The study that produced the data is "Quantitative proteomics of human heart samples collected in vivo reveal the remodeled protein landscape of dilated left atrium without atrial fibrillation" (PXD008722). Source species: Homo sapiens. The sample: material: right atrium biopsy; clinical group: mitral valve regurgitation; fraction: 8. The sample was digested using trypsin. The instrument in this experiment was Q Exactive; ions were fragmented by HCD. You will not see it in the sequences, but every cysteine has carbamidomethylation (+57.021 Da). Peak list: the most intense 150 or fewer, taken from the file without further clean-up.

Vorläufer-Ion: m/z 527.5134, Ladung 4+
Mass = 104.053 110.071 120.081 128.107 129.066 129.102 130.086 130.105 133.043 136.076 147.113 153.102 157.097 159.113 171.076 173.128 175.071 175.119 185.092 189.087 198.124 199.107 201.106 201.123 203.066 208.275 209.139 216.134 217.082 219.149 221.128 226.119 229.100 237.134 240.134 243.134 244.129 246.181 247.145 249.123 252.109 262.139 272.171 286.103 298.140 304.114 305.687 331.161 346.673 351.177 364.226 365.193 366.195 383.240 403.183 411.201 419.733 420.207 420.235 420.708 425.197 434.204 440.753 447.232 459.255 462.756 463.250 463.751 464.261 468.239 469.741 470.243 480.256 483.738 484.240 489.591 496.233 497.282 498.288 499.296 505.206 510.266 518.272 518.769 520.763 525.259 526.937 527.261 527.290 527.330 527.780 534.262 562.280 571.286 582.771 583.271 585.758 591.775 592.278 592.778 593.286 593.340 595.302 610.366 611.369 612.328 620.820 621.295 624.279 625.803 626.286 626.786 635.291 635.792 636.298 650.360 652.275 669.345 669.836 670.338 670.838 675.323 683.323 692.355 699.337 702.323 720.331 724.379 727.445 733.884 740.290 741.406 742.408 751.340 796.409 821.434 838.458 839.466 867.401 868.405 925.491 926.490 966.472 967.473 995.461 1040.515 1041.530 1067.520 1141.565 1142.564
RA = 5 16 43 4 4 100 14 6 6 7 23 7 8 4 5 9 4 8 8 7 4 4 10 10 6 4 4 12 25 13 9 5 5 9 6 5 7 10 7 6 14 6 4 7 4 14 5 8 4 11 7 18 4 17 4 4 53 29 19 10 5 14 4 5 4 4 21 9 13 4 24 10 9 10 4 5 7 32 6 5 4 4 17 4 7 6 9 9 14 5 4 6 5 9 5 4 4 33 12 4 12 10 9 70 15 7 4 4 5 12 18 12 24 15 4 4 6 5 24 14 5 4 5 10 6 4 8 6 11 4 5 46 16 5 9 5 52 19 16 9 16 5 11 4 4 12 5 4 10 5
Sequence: SKDKCTFVTDSPMLNHVK - 0.99
Theoretical neutral mass: 2106.0238 Da | Error: +0.3 ppm | Matched intensity: 75% | Species: Homo sapiens | Neutral mass: 2106.024 Da | Residues the ladder does not order: S1-K2, C5-T6
Matched peaks: y1-18 = 129.102, y5 = 610.366, y7^2+ = 419.733, y7 = 838.458, y6 = 741.406, Imm-F = 120.081, b10^2+ = 591.775, y4 = 497.282, internal TD = 217.082, b11^2+ = 635.291, y1 = 147.113, y8^2+ = 463.250, y7^2+ isotope = 420.235, y7 isotope = 839.466, internal LNH = 365.193, b11-18^2+ = 626.286, y3 = 383.240, b7 = 867.401, y8 = 925.491, Imm-H = 110.071, y6 isotope = 742.408, b11^2+ isotope = 635.792, y5 isotope = 611.369, y1-17 = 130.086, internal TDS = 304.114, b7^2+ = 434.204, internal NH = 252.109, internal FV-28 = 219.149, internal LNHV = 464.261, b2 = 216.134, internal PMLNH = 593.286, b10^2+ isotope = 592.278, y9 = 1040.515, b11-18^2+ isotope = 626.786, b8 = 966.472, internal NHV = 351.177, internal PMLNHV = 692.355, y2 = 246.181, y10 = 1141.565, y5-17 = 593.340, internal VT = 201.123, internal PM-28 = 201.106, b8^2+ = 483.738, y8^2+ isotope = 463.751, y4-17 = 480.256, b4-18^2+ = 221.128, internal VT-28 = 173.128, b7 isotope = 868.405, y10^2+ = 571.286, internal HV = 237.134, internal SP-28 = 157.097, b6 = 720.331, b3 = 331.161, internal SP = 185.092, internal TD-28 = 189.087, internal MLNH = 496.233, internal FV = 247.145, y9^2+ = 520.763, internal KD = 244.129, internal TDS-18 = 286.103, b9^2+ = 534.262, b9-18^2+ = 525.259, y4 isotope = 498.288, internal TF = 249.123, Imm-C(cam) = 133.043, internal DS = 203.066, y6-17 = 724.379, y1-18 isotope = 130.105, internal PM = 229.100, Imm-M = 104.053, b10-18^2+ = 582.771, b7-18^2+ = 425.197, y5^2+ = 305.687, y10-18^2+ = 562.280, y8 isotope = 926.490, y10 isotope = 1142.564, y7-17 = 821.434, internal DS-28 = 175.071, b8^2+ isotope = 484.240, b4 = 459.255, b8 isotope = 967.473, b10-18^2+ isotope = 583.271, b11^2+ 2nd isotope = 636.298, b16^3+ = 621.295, y11^2+ = 620.820, internal VTDS = 403.183, internal LNH isotope = 366.195, b6-18 = 702.323, b2-18 = 198.124, internal HV-28 = 209.139, b10^2+ 2nd isotope = 592.778, b2-17 = 199.107, b9 = 1067.520, internal DKCT = 505.206